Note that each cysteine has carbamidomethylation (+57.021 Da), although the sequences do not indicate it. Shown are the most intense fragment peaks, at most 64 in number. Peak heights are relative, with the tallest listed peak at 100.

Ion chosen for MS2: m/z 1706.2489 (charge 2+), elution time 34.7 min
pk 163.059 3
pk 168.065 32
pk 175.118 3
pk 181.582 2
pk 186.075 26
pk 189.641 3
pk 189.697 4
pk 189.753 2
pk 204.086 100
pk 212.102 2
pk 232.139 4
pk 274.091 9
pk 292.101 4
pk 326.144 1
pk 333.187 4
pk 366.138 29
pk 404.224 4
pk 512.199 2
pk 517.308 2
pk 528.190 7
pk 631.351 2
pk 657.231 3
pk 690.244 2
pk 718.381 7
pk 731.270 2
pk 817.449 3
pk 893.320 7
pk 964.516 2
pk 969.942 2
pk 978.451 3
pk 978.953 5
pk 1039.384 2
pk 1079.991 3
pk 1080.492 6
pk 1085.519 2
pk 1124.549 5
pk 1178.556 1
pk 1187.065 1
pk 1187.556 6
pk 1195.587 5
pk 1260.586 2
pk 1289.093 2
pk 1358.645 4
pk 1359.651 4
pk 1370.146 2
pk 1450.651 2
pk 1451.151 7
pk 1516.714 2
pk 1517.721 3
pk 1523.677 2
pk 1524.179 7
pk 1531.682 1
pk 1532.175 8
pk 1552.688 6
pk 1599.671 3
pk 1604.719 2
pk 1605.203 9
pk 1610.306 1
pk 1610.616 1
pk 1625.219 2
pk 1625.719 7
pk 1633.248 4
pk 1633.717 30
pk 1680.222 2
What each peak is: y1+ +R 175.12; y2+ +G 232.14; y3+ +T 333.19; y4+ +A 404.22; y5+ +L 517.31; y6+ +N 631.35; y7+ +S 718.38; y8+ +V 817.45; y9+ +F 964.52; y10+ +C 1124.55; y11+ +A 1195.59; y12+ +Y 1358.65; y14+ +GT 1516.71; y18++ 978.45; y11-NH3+ 1178.56; y18-NH3++ 969.94; oxonium HexNAc-2H2O 168.07; oxonium HexNAc-H2O 186.08; oxonium HexNAc 204.09; oxonium HexHexNAc 366.14; oxonium HexHexNAcFuc 512.20; oxonium Hex2HexNAc 528.19; Y0++ 1085.52; Y1++ 1187.07; Y4++ 1450.65; Y5++ 1531.68; internal-PN 212.10; internal-PNN 326.14; y18++ iso1 978.95; y12+ iso1 1359.65; y14+ iso1 1517.72
ID: ITPNNNGTYACFVSNLATGR plus an N-glycan near 1241 Da; its composition is open [0.90]
Precursor neutral mass: 3410.483 Da

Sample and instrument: Digested with trypsin. The fragmentation method was HCD.